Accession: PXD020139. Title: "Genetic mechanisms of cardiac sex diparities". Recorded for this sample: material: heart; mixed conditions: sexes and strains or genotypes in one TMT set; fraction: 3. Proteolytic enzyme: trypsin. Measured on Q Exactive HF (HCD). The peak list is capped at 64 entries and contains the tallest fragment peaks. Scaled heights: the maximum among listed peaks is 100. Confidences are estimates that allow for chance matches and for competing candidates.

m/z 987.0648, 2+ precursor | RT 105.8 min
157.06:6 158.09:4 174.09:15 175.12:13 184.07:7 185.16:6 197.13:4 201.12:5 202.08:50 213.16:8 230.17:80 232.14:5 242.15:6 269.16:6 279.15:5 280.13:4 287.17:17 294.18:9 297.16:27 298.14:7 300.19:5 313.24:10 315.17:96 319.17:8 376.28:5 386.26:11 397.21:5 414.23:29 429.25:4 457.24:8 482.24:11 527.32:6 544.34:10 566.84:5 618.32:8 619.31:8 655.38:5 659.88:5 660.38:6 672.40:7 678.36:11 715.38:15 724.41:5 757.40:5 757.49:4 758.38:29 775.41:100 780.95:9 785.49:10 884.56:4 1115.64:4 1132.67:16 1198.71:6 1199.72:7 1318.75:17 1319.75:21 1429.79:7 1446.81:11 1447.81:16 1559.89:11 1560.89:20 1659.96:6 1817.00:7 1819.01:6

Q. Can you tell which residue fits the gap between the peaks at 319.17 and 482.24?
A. Peak-to-peak difference 163.07; matches tyrosine (Y), residue mass 163.06.

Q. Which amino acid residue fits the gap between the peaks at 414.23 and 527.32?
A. Difference 113.09, in line with leucine or isoleucine (L/I) (residue mass 113.08).

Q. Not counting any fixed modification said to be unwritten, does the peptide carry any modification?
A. The answer is yes: a TMT 6/10/11-plex tag on K8.

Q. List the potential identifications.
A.
1. NSLVLQWK[+229.1629]PPVYSGR | firm

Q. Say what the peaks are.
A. 158.09 (y1-NH3), 174.09 (a2), 175.12 (y1), 184.07 (b2-H2O), 185.16 (int. LV-CO), 197.13 (int. PV), 201.12 (int. SL), 202.08 (b2), 213.16 (int. LV), 230.17 (cleaved tag), 232.14 (y2), 242.15 (int. LQ), 287.17 (a3), 294.18 (int. PPV), 297.16 (b3-H2O), 298.14 (b3-NH3), 300.19 (int. SLV), 315.17 (b3), 319.17 (y3), 397.21 (b4-NH3), 414.23 (b4), 457.24 (int. PPVY), 482.24 (y4), 527.32 (b5), 544.34 (int. WK[+229.1629]), 566.84 (y8 2+), 655.38 (b6), 659.88 (y9 2+), 660.38 (y9 2+ 13C), 672.40 (int. QWK[+229.1629]), 678.36 (y6), 757.40 (y7-H2O), 758.38 (y7-NH3), 775.41 (y7), 785.49 (int. LQWK[+229.1629]), 1115.64 (y8-NH3), 1132.67 (y8), 1198.71 (b8), 1199.72 (b8 13C), 1318.75 (y9), 1319.75 (y9 13C), 1429.79 (y10-NH3), 1446.81 (y10), 1447.81 (y10 13C), 1559.89 (y11), 1560.89 (y11 13C)

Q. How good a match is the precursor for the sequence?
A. Theoretical m/z 987.0621; mass error +2.7 ppm.

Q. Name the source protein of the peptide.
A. Myomesin-1 (Myom1, Q62234), residues 1035 to 1049.